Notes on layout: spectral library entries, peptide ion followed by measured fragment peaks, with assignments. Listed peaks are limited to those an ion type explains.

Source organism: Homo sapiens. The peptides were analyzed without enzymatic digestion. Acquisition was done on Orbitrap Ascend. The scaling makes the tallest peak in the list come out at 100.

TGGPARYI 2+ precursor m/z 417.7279
127.087=2 [internal GP-CO] 132.102=5 [y1] 136.076=10 [imm Y] 141.066=2 [b2-H2O]
155.082=2 [internal GP] 159.077=10 [b2] 198.088=7 [b3-H2O] 216.098=5 [b3]
451.268=4 [y3] 522.304=22 [y4] 540.290=4 [b6] 619.358=100 [y5]
676.378=65 [y6] 703.349=3 [b7] 733.400=56 [y7]
Match confidence: near certain, 99%

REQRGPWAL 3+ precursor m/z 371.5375
132.102=10 [y1] 159.092=3 [imm W] 203.139=3 [y2] 285.659=3 [b4++]
286.151=2 [b2] 305.656=2 [b5-NH3++] 414.209=1 [b3] 482.742=1 [b8-NH3++]
610.307=7 [b5-NH3] 627.333=8 [b5] 724.383=9 [b6] 882.469=79 [a7]
893.443=5 [b7-NH3] 910.468=44 [b7] 953.506=100 [a8] 981.501=32 [b8]
Match confidence: near certain, 99%

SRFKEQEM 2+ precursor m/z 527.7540
150.059=1 [y1] 227.114=2 [b2-NH3] 244.140=2 [b2] 261.091=4 [y2-H2O]
315.671=2 [b5-H2O++] 391.209=2 [b3] 630.337=4 [b5-H2O] 648.347=4 [b5]
759.381=6 [b6-NH3] 776.405=8 [b6] 811.367=1 [y6] 877.453=5 [a7]
905.448=9 [b7] 1054.499=100 [prec]
Match confidence: near certain, 99%

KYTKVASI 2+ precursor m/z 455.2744
132.102=8 [y1] 136.076=61 [imm Y] 219.134=18 [y2] 292.166=5 [b2]
393.213=5 [b3] 446.269=6 [prec-H2O++] 503.295=16 [b4-H2O] 517.335=4 [y5]
602.366=7 [b5-H2O] 618.383=32 [y6] 691.416=7 [b6] 760.437=5 [b7-H2O]
763.438=6 [y7-H2O] 778.446=8 [b7] 781.446=37 [y7] 909.541=100 [prec]
Match confidence: near certain, 99%

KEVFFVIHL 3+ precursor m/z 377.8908
110.071=16 [imm H] 120.081=100 [imm F] 240.135=4 [b2-H2O] 251.150=25 [y2-H2O]
258.145=5 [b2] 269.161=31 [y2] 339.203=6 [b3-H2O] 350.219=9 [internal VIH]
357.213=14 [b3] 382.245=14 [y3] 481.314=8 [y4] 497.287=3 [internal FVIH]
504.282=17 [b4] 651.351=5 [b5]
Match confidence: near certain, 99%